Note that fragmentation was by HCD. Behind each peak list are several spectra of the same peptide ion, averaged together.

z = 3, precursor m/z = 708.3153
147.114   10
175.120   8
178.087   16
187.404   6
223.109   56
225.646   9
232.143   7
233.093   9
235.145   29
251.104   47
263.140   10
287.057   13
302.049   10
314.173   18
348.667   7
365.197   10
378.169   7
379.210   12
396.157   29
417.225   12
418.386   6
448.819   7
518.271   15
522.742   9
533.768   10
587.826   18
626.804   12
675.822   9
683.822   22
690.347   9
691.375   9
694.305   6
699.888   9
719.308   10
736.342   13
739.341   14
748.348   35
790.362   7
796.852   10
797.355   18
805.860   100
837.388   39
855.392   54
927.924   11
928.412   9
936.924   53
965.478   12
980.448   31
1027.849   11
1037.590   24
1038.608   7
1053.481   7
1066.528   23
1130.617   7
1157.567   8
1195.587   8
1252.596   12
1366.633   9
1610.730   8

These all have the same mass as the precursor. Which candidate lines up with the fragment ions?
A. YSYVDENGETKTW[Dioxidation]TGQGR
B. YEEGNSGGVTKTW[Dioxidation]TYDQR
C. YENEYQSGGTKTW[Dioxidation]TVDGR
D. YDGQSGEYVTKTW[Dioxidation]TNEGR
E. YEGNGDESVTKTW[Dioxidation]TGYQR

A, sequence YSYVDENGETKTW[Dioxidation]TGQGR.

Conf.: 99%
Explained peaks: y1 at 175.120, a2 at 223.109, y2 at 232.143, b2-H2O at 233.093, YV-CO internal at 235.145, b2 at 251.104, YV internal at 263.140, YVD internal at 378.169, b3-H2O at 396.157, y4 at 417.225, y5 at 518.271, y9++ at 533.768, y11++ at 626.804, y12++ at 683.822, b12++ at 694.305, y6-NH3 at 719.308, y6 at 736.342, y13-H2O++ at 739.341, y13++ at 748.348, y14-H2O++ at 796.852, y14-NH3++ at 797.355, y14++ at 805.860, y7 at 837.388, y15++ at 855.392, y16-H2O++ at 927.924, y16-NH3++ at 928.412, y16++ at 936.924, y8 at 965.478, y17++ at 980.448, y9 at 1066.528, y10 at 1195.587, y11 at 1252.596, y12 at 1366.633, y14 at 1610.730